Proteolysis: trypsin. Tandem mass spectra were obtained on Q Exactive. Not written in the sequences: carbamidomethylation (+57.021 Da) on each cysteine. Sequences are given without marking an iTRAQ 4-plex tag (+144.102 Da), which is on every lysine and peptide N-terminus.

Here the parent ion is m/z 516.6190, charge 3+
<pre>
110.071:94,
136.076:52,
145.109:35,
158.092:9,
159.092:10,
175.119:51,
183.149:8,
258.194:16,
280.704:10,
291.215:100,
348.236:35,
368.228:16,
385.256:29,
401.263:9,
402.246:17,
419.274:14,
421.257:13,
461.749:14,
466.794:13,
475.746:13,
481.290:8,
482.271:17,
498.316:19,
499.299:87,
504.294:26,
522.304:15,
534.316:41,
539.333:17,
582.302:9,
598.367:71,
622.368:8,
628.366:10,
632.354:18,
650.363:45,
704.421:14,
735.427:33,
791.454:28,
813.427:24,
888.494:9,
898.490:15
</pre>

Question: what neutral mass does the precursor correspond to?
1546.835 Da, obtained as 3 × (m/z − 1.00728).

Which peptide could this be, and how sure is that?
1. LYTQYHVNPLR	0.99

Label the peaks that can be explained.
y1 +R (175.12), y3 +PL (385.26), y4 +N (499.30), y5 +V (598.37), y6 +H (735.43), y7 +Y (898.49), b1 +L (258.19), b2 +Y (421.26), b3 +T (522.30), b4 +Q (650.36), b5 +Y (813.43), b6^2+ +H (475.75), b8^2+ +VN (582.30), y1-17 (158.09), y3-17 (368.23), y4-18 (481.29), y4-17 (482.27), b3-18 (504.29), b4-18 (632.35), a4 (622.37), H immonium (110.07), Y immonium (136.08), cleaved tag (145.11)